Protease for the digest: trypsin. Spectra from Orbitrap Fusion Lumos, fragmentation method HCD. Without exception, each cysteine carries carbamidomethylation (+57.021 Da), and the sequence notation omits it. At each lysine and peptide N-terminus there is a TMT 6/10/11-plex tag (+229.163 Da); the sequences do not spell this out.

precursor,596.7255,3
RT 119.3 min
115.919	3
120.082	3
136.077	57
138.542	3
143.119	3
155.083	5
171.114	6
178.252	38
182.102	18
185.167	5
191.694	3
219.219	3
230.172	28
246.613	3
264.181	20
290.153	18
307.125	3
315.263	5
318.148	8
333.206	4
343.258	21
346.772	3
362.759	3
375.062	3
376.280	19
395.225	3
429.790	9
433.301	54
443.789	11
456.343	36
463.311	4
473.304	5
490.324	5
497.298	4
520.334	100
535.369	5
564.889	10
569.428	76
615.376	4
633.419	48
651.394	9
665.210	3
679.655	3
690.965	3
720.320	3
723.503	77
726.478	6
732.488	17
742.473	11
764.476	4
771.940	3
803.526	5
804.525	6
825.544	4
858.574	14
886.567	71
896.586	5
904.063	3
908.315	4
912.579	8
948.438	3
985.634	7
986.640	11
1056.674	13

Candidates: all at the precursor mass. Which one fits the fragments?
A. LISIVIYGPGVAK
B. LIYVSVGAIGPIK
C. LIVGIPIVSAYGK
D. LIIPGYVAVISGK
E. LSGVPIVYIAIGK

It's D: LIIPGYVAVISGK. Matched b and y ions: 3 for A, 3 for B, 4 for C, 13 for D and 3 for E.

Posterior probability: 0.99
Fragment ions: 520.334 [y3], 723.503 [b5], 569.428 [b3], 886.567 [b6], 136.077 [imm. Y], 433.301 [y2], 633.419 [y4], 456.343 [b2], 230.172 [intact tag], 343.258 [b1], 376.280 [y1], 732.488 [y5], 858.574 [a6], 1056.674 [b8], 318.148 [internal-PGY], 985.634 [b7], 171.114 [internal-VA], 315.263 [a1], 803.526 [y6], 155.083 [internal-PG], 143.119 [internal-VA-CO]